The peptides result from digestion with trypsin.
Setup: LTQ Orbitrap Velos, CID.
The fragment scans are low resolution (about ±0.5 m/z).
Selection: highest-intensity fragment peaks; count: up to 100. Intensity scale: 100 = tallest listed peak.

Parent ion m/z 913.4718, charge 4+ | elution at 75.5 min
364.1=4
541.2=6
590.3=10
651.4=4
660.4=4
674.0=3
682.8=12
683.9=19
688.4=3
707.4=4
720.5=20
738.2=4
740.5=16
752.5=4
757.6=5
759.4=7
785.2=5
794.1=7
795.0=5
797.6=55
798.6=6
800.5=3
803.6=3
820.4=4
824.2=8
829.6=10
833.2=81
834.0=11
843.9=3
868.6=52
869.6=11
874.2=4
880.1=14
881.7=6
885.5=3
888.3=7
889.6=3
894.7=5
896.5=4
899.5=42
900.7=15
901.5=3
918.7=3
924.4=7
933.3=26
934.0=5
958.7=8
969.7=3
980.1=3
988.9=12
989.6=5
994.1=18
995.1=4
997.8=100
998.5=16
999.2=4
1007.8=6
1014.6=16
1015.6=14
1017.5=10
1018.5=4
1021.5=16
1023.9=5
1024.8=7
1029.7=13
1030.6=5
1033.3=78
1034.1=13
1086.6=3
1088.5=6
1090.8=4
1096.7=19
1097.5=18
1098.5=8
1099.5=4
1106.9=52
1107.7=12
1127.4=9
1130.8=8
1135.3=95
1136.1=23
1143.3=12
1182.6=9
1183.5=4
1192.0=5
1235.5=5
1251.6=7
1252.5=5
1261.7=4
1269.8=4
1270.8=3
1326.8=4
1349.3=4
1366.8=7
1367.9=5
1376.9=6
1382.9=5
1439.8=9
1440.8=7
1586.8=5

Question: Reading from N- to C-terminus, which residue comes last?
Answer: Lysine (K).

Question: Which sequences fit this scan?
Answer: YVTPEPLVDPASLGFAEEAANLPVFFNTTLDGKK (secure, 99%)

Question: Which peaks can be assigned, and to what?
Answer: b3 364.1, b5 590.3, y12²⁺ 683.9, b14²⁺ 720.5, y13²⁺ 740.5, y14²⁺ 797.6, b7 800.5, b16²⁺ 829.6, y15²⁺ 833.2, y16²⁺ 868.6, y25³⁺ 880.1, b8 899.5, b8 iso1 900.7, y17²⁺ 933.3, b18²⁺ 958.7, b19²⁺ 994.1, y18²⁺ 997.8, b9 1014.6, y29³⁺ 1021.5, b20²⁺ 1029.7, y19²⁺ 1033.3, b21²⁺ 1086.6, y31³⁺ 1096.7, y20²⁺ 1106.9, y21²⁺ 1135.3, b22²⁺ 1143.3, b11 1182.6, b11 iso1 1183.5, y12 1366.8, y12 iso1 1367.9, y26²⁺ 1376.9, b13 1382.9, b14 1439.8, b14 iso1 1440.8, b15 1586.8

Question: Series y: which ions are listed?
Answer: y12, y13, y14, y15, y16, y17, y18, y19, y20, y21, y25, y26, y29 and y31.